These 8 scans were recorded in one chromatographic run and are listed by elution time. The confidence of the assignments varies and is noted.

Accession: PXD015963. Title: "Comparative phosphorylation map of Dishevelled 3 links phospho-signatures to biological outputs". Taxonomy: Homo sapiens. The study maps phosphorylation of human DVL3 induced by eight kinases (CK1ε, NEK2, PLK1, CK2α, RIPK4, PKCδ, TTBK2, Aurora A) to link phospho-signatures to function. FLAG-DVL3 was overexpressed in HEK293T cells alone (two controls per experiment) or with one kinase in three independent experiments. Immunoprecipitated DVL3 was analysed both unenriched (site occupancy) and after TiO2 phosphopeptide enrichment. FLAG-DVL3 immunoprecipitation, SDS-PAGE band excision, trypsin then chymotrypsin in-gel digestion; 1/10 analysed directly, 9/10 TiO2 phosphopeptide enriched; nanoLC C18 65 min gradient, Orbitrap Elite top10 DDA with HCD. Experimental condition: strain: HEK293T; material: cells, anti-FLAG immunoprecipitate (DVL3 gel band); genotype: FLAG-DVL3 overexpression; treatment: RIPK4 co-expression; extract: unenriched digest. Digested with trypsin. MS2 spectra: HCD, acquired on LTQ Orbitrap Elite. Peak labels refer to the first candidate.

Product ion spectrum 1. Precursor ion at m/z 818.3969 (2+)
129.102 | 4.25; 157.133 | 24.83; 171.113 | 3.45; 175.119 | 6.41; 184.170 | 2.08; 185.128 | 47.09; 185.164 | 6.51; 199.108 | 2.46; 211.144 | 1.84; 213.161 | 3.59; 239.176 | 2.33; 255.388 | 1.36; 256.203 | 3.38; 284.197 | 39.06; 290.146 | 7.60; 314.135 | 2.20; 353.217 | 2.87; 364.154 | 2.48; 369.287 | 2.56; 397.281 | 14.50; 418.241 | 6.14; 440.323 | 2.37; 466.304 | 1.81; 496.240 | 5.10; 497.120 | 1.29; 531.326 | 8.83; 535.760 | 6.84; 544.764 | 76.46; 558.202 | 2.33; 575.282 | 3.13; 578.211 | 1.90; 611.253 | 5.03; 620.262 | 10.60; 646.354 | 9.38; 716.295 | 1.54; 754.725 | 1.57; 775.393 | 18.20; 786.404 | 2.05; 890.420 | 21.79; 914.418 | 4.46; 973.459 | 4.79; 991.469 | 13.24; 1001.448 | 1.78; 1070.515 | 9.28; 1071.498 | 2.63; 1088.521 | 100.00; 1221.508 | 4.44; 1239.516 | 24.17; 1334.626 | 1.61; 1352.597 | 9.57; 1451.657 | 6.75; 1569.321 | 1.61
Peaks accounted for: y1 +R (175.12); y2 +D (290.15); y3 +K (418.24); y4 +L (531.33); y5 +D (646.35); y6 +E (775.39); y7 +D (890.42); y8 +T (991.47); y8(2+) (496.24); y9 +P (1088.52); y9(2+) (544.76); y10 +C[+47.9847] (1239.52); y10(2+) (620.26); y11 +I (1352.60); y12 +V (1451.66); b2 +AI (185.13); b3 +V (284.20); b4 +I (397.28); y8-H2O (973.46); y9-H2O (1070.52); y9-NH3 (1071.50); y9-H2O(2+) (535.76); y10-H2O (1221.51); y10-H2O(2+) (611.25); a2 (157.13); a3 (256.20); a4 (369.29); int PT-CO (171.11); int IV-CO (185.16); int PT (199.11); int IV (213.16); int PTD (314.14); int VIC[+47.9847] (364.15); int PTDED (558.20)
Peptide candidates: {"AIVIC[+47.9847]PTDEDLKDR": "low"}

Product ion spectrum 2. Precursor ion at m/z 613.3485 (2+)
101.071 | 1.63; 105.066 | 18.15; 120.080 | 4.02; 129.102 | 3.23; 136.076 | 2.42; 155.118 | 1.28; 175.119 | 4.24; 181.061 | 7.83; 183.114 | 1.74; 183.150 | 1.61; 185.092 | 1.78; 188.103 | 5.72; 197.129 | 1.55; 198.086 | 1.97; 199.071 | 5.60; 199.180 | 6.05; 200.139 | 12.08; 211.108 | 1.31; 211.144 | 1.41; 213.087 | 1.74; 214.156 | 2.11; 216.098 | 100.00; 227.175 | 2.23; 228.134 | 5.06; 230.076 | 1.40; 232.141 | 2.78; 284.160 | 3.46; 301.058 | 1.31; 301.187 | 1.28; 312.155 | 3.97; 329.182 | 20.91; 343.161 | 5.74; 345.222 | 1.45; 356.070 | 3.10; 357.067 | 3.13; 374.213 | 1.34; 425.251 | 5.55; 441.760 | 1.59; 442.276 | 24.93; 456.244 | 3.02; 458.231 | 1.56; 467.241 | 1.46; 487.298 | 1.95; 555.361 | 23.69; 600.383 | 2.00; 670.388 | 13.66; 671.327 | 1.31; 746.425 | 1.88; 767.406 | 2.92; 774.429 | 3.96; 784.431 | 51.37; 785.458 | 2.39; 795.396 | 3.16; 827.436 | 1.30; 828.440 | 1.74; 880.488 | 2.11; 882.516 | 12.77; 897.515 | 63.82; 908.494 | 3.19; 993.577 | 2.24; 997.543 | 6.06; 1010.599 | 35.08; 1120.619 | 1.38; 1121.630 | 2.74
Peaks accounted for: none made
Peptide candidates: none found

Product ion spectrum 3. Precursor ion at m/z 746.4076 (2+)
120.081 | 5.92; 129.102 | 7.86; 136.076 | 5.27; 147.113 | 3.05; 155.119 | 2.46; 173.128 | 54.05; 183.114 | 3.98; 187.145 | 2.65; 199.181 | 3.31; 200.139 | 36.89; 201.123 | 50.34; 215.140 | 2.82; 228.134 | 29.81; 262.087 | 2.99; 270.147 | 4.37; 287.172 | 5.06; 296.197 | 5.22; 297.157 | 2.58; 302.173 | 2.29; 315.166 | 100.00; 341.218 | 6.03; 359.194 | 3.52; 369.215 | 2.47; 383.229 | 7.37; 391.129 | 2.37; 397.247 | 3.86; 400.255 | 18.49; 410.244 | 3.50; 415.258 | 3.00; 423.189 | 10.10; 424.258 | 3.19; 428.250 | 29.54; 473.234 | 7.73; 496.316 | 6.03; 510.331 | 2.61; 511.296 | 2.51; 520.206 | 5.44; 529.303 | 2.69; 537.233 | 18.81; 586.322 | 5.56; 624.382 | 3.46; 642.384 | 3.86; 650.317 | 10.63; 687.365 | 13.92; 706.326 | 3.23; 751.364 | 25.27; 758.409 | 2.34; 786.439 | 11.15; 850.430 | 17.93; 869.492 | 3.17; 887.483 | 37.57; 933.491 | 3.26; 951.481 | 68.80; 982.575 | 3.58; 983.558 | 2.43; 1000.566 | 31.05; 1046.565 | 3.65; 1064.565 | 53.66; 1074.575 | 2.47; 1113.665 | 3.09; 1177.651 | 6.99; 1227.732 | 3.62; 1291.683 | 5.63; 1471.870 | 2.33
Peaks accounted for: y1 +K (147.11); y3 +M(ox)E (423.19); y4 +N (537.23); y5 +L (650.32); y6 +T (751.36); y7 +V (850.43); y8 +T (951.48); y9 +I (1064.57); y10 +I (1177.65); y11 +N (1291.68); b2 +SL (201.12); b3 +N (315.17); b4 +I (428.25); b6 +IT (642.38); y1-H2O (129.10); y3-CH4SO (359.19); y4-CH4SO (473.23); y4-NH3 (520.21); y5-CH4SO (586.32); y6-CH4SO (687.37); y7-CH4SO (786.44); y8-CH4SO (887.48); y9-CH4SO (1000.57); b2-H2O (183.11); b3-H2O (297.16); a2 (173.13); a3 (287.17); a4 (400.26); int IT-CO (187.15); int LN-CO (200.14); int IT (215.14); int LN (228.13); int NM(ox) (262.09); int TVT (302.17); int LNI (341.22); int NM(ox)E (391.13); int ITVT (415.26)
Peptide candidates: {"SLNIITVTLNM(ox)EK": "high"}
Elemental formula: C64H114N16O22S | Error: -0.5 ppm | Bond coverage: 10 of 12 | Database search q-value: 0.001 | Peptide ends: one end was not made by the enzyme

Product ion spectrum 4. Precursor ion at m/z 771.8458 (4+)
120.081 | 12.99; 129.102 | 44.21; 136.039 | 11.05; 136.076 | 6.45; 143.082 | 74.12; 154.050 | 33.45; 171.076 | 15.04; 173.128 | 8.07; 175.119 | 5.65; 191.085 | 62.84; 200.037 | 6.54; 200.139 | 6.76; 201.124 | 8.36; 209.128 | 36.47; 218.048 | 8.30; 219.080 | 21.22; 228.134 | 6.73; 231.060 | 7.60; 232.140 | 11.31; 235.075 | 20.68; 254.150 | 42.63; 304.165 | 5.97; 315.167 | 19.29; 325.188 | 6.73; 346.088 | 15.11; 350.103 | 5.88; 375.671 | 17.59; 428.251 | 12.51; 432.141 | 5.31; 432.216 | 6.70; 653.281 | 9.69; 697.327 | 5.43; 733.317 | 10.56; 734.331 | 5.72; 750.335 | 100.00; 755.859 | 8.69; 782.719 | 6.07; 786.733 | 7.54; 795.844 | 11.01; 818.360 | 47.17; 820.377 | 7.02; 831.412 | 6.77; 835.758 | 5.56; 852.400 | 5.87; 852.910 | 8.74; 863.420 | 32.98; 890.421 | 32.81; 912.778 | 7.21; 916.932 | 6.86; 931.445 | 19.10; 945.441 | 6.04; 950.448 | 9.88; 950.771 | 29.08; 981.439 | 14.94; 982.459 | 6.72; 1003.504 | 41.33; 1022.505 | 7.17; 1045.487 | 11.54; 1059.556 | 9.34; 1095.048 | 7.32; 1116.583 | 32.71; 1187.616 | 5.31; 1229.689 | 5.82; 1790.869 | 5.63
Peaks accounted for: y1 +R (175.12); y2 +G (232.14); y6 (818.36); y7 +L (931.45); y13(2+) (795.84); y14(2+) +I (852.40); y16(2+) +EE (981.44); y17(2+) +K (1045.49); y17(3+) (697.33); y21(3+) (831.41); y24(3+) +DQD (950.77); b2 +SM[+15.9949] (235.08); b3 +D (350.10); b2-CH4SO (171.08); immonium F (120.08)
Peptide candidates: {"SM[+15.9949]DQDFGVVKEEISDDN[+0.9840]ARLPC[+125.0477]FNGR": "medium"}

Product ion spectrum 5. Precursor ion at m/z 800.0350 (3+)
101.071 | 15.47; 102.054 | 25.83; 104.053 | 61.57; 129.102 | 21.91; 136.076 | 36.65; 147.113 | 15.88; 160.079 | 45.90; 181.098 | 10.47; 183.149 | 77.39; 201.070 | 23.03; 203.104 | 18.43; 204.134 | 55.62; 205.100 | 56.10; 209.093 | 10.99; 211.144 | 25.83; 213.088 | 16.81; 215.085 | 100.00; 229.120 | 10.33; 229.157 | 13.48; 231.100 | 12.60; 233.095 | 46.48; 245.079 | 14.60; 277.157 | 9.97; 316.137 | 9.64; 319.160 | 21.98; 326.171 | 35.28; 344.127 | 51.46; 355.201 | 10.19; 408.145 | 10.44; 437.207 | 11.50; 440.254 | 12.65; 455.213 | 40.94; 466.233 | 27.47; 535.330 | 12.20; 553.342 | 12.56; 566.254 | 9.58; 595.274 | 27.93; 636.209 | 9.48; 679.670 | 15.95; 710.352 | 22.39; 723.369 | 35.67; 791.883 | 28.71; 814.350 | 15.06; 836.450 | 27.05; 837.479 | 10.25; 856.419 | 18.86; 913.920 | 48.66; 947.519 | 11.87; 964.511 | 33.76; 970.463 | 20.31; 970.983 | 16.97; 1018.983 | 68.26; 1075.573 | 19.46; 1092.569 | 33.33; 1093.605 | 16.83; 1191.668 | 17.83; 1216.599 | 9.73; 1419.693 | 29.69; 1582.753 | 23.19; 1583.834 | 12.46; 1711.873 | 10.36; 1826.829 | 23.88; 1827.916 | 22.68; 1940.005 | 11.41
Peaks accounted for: y1 +K (147.11); y2 +G (204.13); y3 +D (319.16); y4 +F (466.23); y5 +E (595.27); y6 +K (723.37); y7 +L (836.45); y8 +Q (964.51); y9 +Q (1092.57); y11 +C[+125.0477]V (1419.69); y11(2+) (710.35); y12 +Y (1582.75); y12(2+) (791.88); y14 +DE (1826.83); y14(2+) (913.92); y15(2+) +I (970.46); y16(2+) +P (1018.98); b2 +MT (233.10); y1-H2O (129.10); b2-H2O (215.09); b3-H2O (344.13); a2 (205.10); int PI-CO (183.15); int TE-CO (203.10); int PI (211.14); int TE-H2O (213.09); int ID (229.12); int TE (231.10); int DE (245.08); int PID (326.17); int EPID (455.21); immonium Q (101.07); immonium E (102.05); immonium M (104.05); immonium Y (136.08)
Peptide candidates: {"MTEPIDEYC[+125.0477]VQQLKEFDGK": "fairly high"}

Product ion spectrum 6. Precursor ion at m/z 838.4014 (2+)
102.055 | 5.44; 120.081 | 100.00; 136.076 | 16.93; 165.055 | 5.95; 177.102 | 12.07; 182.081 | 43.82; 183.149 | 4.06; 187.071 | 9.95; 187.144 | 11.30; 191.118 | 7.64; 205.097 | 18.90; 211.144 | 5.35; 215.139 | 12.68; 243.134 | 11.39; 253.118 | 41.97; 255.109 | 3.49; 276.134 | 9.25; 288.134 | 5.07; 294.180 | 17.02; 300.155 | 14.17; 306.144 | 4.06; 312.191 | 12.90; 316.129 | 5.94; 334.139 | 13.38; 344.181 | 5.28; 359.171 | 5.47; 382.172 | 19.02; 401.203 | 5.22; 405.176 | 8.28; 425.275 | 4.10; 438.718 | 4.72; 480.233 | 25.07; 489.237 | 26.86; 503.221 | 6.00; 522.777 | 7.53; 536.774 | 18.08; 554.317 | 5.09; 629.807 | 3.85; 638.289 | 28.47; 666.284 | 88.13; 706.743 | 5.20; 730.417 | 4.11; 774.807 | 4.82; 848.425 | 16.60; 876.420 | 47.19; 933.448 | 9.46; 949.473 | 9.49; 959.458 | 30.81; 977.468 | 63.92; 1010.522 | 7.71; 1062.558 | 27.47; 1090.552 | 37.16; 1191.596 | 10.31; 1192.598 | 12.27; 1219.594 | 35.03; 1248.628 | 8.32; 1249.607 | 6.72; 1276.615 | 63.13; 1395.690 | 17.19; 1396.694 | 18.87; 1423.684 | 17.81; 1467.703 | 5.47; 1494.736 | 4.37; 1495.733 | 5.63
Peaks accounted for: y1 +Y (182.08); y2 +A (253.12); y9 (1010.52); b3 +DRS (359.17); b5 +SG (503.22); b6 +Y (666.28); b7(2+) +P (382.17); b8 +L (876.42); b8(2+) (438.72); b9 +T (977.47); b9(2+) (489.24); b10 +I (1090.55); b11 +E (1219.59); b12 +G (1276.62); b13 +F (1423.68); b2-NH3 (255.11); b9-H2O (959.46); b9-H2O(2+) (480.23); b10-H2O(2+) (536.77); b12-H2O(2+) (629.81); a6 (638.29); a8 (848.43); a9 (949.47); a10 (1062.56); a11 (1191.60); a12 (1248.63); a13 (1395.69); int GF-CO (177.10); int PL-CO (183.15); int EG (187.07); int LT-CO (187.14); int GF (205.10); int PL (211.14); int LT (215.14); int IE (243.13); int GFA (276.13); int PLT-H2O (294.18); int IEG (300.16); int PLT (312.19); int EGF-H2O (316.13); int EGF (334.14); int TIE (344.18); int TIEG (401.20); int SGYP (405.18); int PLTI (425.28); int PLTIE (554.32); immonium E (102.06); immonium F (120.08); immonium Y (136.08); a11 M+1 (1192.60); a13 M+1 (1396.69)
Peptide candidates: {"DRSSGYPLTIEGFAY": "high"}
Elemental formula: C76H110N18O25 | Error: -0.4 ppm | Bond coverage: 11 of 14 | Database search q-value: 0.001 | Peptide ends: one end was not made by the enzyme

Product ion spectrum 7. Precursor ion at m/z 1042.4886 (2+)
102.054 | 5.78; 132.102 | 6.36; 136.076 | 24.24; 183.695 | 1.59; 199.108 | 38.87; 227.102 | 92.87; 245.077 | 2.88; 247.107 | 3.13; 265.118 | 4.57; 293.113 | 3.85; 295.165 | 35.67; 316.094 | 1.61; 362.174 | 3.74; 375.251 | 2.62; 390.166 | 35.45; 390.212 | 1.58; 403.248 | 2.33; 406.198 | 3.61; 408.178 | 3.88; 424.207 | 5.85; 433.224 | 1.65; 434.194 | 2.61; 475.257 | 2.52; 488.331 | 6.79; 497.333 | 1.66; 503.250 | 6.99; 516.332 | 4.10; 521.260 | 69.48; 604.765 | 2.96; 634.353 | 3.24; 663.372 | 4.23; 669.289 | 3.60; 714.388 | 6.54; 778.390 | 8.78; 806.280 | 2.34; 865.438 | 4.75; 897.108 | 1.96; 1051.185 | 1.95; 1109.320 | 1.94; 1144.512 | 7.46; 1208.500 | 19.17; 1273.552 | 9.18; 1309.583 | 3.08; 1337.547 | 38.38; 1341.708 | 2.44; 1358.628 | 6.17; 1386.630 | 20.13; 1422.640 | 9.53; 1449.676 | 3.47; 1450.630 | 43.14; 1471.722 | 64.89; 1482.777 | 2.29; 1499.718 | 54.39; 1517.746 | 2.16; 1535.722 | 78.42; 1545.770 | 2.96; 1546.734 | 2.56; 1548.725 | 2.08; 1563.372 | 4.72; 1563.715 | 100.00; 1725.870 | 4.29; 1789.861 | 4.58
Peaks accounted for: y1 +L (132.10); y2 +Y (295.17); y3 +E (424.21); y4 +P (521.26); y5 +I (634.35); b3 +RVF (403.25); b4 +I (516.33); b5 +M[+15.9949] (663.37); b6 +D (778.39); b7 +S (865.44); b9 +C[+125.0477]D (1208.50); b9(2+) (604.77); b10 +E (1337.55); b10(2+) (669.29); b11 +L (1450.63); b12 +I (1563.72); y3-H2O (406.20); y4-H2O (503.25); b6-CH4SO (714.39); b9-CH4SO (1144.51); b10-CH4SO (1273.55); b11-CH4SO (1386.63); b12-CH4SO (1499.72); a3 (375.25); a4 (488.33); a11 (1422.64); a12 (1535.72); int PE-CO (199.11); int PE (227.10); int DE (245.08); int EY-CO (265.12); int EY (293.11); int SC[+125.0477] (316.09); int PEY (390.17); immonium E (102.05); immonium Y (136.08)
Peptide candidates: {"RVFIM[+15.9949]DSC[+125.0477]DELIPEYL": "fairly high"}

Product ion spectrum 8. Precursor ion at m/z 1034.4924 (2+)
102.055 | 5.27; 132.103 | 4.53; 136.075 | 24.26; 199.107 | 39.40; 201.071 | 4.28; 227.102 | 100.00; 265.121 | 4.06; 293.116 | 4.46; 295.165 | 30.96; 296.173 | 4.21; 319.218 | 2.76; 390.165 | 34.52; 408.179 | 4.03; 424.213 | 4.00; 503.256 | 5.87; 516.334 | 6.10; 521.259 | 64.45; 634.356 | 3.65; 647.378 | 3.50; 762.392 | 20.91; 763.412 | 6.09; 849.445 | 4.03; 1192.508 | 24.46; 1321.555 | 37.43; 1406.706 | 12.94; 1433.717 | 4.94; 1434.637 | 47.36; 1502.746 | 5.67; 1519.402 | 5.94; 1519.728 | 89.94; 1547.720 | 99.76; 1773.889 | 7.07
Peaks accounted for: y1 +L (132.10); y2 +Y (295.17); y3 +E (424.21); y4 +P (521.26); y5 +I (634.36); b4 (516.33); b5 +M (647.38); b6 +D (762.39); b7 +S (849.45); b9 +C[+125.0477]D (1192.51); b10 +E (1321.56); b11 +L (1434.64); b12 +I (1547.72); y4-H2O (503.26); a12 (1519.73); int PE-CO (199.11); int PE (227.10); int PEY (390.17); immonium E (102.06); immonium Y (136.08)
Peptide candidates: {"RVFIMDSC[+125.0477]DELIPEYL": "fairly high"}